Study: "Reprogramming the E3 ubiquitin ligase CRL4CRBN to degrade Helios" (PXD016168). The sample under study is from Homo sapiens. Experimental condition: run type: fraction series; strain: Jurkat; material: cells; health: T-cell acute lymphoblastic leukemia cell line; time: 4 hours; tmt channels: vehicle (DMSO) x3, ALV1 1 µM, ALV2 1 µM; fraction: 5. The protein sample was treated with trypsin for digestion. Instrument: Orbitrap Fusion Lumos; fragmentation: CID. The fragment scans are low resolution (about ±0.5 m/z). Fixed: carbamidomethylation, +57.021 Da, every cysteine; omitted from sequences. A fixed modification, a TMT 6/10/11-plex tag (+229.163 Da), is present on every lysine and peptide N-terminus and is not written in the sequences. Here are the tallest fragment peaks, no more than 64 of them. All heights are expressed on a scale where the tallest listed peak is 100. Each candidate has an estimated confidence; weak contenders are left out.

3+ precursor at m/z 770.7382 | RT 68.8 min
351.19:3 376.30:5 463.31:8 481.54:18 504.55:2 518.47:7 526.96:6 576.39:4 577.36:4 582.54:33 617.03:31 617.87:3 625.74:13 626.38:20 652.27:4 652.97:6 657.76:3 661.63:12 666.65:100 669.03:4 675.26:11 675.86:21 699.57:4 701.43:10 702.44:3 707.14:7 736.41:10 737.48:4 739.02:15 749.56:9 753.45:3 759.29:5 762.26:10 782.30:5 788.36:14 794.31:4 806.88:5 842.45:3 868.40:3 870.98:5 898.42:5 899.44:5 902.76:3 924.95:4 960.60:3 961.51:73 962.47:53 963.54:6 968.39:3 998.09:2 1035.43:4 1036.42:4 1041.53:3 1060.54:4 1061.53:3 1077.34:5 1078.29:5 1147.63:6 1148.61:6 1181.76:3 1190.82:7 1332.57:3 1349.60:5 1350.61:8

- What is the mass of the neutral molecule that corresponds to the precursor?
  With 1.00728 as the proton mass, (m/z − 1.00728) × 3 = 2309.193 Da.

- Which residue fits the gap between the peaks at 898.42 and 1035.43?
  Measured gap 137.01 versus residue mass 137.06: a match to histidine (H).

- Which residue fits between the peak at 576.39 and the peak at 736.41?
  The distance between the peaks is 160.02, which fits the residue mass of cysteine (C) with carbamidomethylation, 160.03.

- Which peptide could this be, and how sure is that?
  YFETQHQSVPQCLSK
Certainty: 0.99
Lower-ranked matches: none found

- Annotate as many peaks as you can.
  666.65 b9-H2O++, 961.51 y6, 962.47 y6 isotope, 582.54 b7++, 617.03 b8-H2O++, 481.54 y6++, 788.36 b11++, 625.74 b8++, 675.26 b9++, 736.41 y4, 762.26 y11-H2O++ or y11-NH3++, 463.31 y2, 707.14 y10++, 1147.63 y8, 1148.61 y8 isotope, 898.42 b5, 376.30 y1, 1349.60 b9, 1060.54 y7, 1035.43 b6, 576.39 y3, 737.48 y4 isotope, 1061.53 y7 isotope

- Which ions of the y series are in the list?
  y1, y2, y3, y4, y6, y7, y8 and y10.

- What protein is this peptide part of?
  Vezatin (VEZT, Q9HBM0), residues 401 to 415.